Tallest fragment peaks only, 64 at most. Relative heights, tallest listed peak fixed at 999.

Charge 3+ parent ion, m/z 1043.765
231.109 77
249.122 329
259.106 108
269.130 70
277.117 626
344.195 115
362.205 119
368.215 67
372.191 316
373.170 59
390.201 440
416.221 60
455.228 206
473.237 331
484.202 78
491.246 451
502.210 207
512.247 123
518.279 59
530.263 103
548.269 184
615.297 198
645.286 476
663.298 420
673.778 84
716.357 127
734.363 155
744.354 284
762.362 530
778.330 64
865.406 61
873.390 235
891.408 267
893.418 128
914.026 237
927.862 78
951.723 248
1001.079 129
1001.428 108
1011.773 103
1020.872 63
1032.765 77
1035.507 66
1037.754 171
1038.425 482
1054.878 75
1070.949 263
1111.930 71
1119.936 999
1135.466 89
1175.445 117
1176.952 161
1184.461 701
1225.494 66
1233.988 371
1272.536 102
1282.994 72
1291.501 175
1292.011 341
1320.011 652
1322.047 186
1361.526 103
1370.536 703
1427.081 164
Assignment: EFITGDVEPTDAESEWHS(ph)ENEEEEKL [more likely than not]; alternatively EFITGDVEPTDAES(ph)EWHSENEEEEKL [less likely]
The peaks do not settle the modification site.
From protein: Nucleosome assembly protein 1-like 4 (NAP1L4, Q99733)
Organism: Homo sapiens
Peaks accounted for (top candidate):
231.109 77 unknown
249.122 329 a2
259.106 108 b2-H2O
269.130 70 unknown
277.117 626 b2
344.195 115 unknown
362.205 119 a3
368.215 67 unknown
372.191 316 b3-H2O
373.170 59 internal-TGDV
390.201 440 b3
416.221 60 unknown
455.228 206 unknown
473.237 331 b4-H2O
484.202 78 unknown
491.246 451 b4
502.210 207 unknown
512.247 123 unknown
518.279 59 y4
530.263 103 b5-H2O
548.269 184 b5
615.297 198 unknown
645.286 476 b6-H2O
663.298 420 b6
673.778 84 unknown
716.357 127 unknown
734.363 155 unknown
744.354 284 b7-H2O
762.362 530 b7
778.330 64 unknown
865.406 61 unknown
873.390 235 b8-H2O
891.408 267 b8
893.418 128 unknown
914.026 237 y23+++
927.862 78 y14++
951.723 248 y24+++
1001.079 129 unknown
1001.428 108 y8-H2O
1011.773 103 unknown
1020.872 63 unknown
1032.765 77 unknown
1035.507 66 unknown
1037.754 171 precursor-H2O+++
1038.425 482 unknown
1054.878 75 unknown
1070.949 263 y18-H3PO4++
1111.930 71 unknown
1119.936 999 y18++
1135.466 89 y19-H3PO4++
1175.445 117 y19-H2O++
1176.952 161 unknown
1184.461 701 y19++
1225.494 66 unknown
1233.988 371 y20++
1272.536 102 unknown
1282.994 72 y21-NH3++
1291.501 175 y21++
1292.011 341 y21++ iso1
1320.011 652 y22++
1322.047 186 unknown
1361.526 103 y23-H2O++
1370.536 703 y23++
1427.081 164 y24++

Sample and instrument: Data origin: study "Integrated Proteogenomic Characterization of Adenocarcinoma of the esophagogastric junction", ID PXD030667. Organism(s): Homo sapiens. The digestion used trypsin. For these measurements the instrument was autoflex.